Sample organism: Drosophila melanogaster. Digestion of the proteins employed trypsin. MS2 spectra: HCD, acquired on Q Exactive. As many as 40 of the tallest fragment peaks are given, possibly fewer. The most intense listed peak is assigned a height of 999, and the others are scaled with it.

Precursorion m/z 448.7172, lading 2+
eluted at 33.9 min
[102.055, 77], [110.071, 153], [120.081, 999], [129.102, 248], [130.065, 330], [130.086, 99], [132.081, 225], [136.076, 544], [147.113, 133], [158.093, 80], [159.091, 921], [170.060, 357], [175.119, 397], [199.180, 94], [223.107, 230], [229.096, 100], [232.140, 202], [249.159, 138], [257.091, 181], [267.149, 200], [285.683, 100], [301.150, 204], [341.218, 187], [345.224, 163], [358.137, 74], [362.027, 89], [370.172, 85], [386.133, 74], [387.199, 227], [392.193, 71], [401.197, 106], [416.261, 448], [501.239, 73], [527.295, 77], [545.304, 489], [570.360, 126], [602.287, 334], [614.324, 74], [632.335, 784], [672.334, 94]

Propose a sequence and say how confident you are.
FFTNPDR, 98%

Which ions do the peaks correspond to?
120.081 imm. F, 158.093 y1-NH3, 175.119 y1, 267.149 a2, 370.172 y3-NH3, 387.199 y3, 501.239 y4, 602.287 y5

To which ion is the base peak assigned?
That's imm. F at m/z 120.081, in other words the immonium ion of phenylalanine.